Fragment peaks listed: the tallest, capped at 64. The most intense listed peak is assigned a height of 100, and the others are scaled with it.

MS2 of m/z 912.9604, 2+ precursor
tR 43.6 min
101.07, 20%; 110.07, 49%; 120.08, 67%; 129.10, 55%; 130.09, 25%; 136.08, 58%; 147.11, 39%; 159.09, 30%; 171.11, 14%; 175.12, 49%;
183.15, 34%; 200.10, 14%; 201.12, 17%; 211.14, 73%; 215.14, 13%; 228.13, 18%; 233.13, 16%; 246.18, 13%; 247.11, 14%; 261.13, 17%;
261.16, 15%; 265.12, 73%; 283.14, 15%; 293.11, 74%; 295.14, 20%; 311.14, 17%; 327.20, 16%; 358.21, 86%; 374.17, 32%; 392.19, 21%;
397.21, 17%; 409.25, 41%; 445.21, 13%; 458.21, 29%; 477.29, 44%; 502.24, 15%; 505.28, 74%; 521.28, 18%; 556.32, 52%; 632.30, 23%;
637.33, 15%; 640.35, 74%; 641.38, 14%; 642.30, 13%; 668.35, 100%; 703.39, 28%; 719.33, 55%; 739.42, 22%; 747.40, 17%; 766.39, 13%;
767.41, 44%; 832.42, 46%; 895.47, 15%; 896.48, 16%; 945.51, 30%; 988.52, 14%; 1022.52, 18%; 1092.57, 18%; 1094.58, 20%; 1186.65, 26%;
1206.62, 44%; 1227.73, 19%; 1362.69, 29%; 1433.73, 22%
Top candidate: EYVAGVNFLLSNQQDK
Conf.: 0.99
Mods: none
Explained intensity: 39%
Bonds covered: 10 of 15
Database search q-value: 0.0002
Precursor neutral mass: 1823.906 Da
Order not fixed by the main ion series: E1-Y2, G5-V6, N12-D15
Interpreted peaks:
ion	m/z
imm Q	101.07
imm F	120.08
y1-H2O	129.10
y1-NH3	130.09
imm Y	136.08
y1	147.11
internal VAG	228.13
a2	265.12
b2	293.11
internal VAGV	327.20
b3-H2O	374.17
b3	392.19
b4-H2O	445.21
b5-H2O	502.24
y5	632.30
y6	719.33
y7	832.42
y8	945.51
y9	1092.57
y10	1206.62
y12	1362.69
y13	1433.73

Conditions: enzyme=trypsin. Instrument = Q Exactive.